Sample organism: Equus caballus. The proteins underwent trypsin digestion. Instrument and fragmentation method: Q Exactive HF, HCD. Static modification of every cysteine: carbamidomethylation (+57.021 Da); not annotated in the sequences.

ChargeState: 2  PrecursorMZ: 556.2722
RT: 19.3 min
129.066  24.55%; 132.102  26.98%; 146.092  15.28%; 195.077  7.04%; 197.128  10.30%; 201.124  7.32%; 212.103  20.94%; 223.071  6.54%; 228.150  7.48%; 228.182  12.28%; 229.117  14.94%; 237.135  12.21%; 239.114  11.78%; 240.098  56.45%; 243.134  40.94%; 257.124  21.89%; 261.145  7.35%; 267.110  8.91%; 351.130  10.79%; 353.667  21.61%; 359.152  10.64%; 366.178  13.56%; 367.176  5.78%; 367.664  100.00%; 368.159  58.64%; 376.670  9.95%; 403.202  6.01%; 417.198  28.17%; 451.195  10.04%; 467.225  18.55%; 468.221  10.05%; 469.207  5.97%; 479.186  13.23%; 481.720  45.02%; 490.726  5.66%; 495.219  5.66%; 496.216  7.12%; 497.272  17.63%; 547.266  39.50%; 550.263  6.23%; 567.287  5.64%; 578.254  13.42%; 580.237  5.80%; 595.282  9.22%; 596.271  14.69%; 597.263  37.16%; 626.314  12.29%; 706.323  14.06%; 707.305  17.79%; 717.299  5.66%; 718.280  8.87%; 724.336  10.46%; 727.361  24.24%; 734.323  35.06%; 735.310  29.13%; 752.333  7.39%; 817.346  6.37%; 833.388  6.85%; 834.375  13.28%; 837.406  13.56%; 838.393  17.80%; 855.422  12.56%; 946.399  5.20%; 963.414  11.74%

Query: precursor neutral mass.
From (m/z − 1.00728) × 2 we get 1110.530 Da.

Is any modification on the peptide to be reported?
No.

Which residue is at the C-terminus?
Leucine or isoleucine, i.e. L/I.

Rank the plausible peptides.
1. QQQTEHVEL	99%

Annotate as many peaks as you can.
132.102 = y1, 201.124 = internal VE-CO, 229.117 = internal VE, 237.135 = internal HV, 239.114 = b2-H2O, 240.098 = b2-NH3, 243.134 = y2-H2O, 257.124 = b2, 261.145 = y2, 267.110 = internal EH, 366.178 = internal EHV, 367.176 = b3-H2O, 367.664 = b6-H2O 2+, 368.159 = b3-NH3, 376.670 = b6 2+, 417.198 = b7-H2O 2+, 467.225 = internal TEHV, 468.221 = b4-H2O, 469.207 = b4-NH3, 481.720 = b8-H2O 2+, 490.726 = b8 2+, 495.219 = internal EHVE, 496.216 = internal QTEH, 497.272 = y4, 547.266 = parent-H2O 2+, 597.263 = b5-H2O, 626.314 = y5, 724.336 = a6, 727.361 = y6, 734.323 = b6-H2O, 735.310 = b6-NH3, 752.333 = b6, 833.388 = b7-H2O, 834.375 = b7-NH3, 837.406 = y7-H2O, 838.393 = y7-NH3, 855.422 = y7, 963.414 = b8-NH3